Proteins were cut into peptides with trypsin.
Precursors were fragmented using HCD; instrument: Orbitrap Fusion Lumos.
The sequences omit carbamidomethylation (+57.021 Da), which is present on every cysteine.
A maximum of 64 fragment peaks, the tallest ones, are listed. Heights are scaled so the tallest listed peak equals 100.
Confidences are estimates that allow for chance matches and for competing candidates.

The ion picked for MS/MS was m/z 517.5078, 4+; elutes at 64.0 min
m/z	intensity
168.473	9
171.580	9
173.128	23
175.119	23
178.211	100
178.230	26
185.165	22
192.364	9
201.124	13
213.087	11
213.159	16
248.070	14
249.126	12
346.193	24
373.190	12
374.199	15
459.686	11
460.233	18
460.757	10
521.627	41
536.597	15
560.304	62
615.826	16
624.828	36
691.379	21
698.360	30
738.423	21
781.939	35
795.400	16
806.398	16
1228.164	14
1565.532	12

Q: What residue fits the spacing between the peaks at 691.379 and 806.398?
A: The spacing of 115.019 matches aspartate (D), whose residue mass is 115.027.

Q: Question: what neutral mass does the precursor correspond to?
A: The calculation (m/z − 1.00728) × 4 returns 2066.002 Da.

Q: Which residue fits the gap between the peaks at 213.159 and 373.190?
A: The gap is 160.031, which matches cysteine (C) with carbamidomethylation, residue mass 160.031.

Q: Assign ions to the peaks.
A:
| m/z | ion |
|---|---|
| 175.119 | y1 +R |
| 691.379 | y4 +HK[GG]H |
| 346.193 | y4 2+ |
| 806.398 | y5 +D |
| 560.304 | y8 2+ +SLL |
| 624.828 | y9 2+ +E |
| 698.360 | y10 2+ +F |
| 536.597 | y12 3+ +PD |
| 213.159 | b2 +LV |
| 373.190 | b3 +C |
| 615.826 | y9-H2O 2+ |
| 795.400 | y12-H2O 2+ |
| 185.165 | a2 |
| 173.128 | SL-CO internal |
| 201.124 | SL internal |
| 213.087 | PD internal |
| 248.070 | CS internal |

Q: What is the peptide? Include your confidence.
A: {"LVCSPDFESLLDHK[GG]HR": "very high"}

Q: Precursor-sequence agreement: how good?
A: Using the theoretical m/z of 517.5074, one obtains an error of +0.8 ppm.

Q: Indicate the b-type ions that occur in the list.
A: b2 and b3.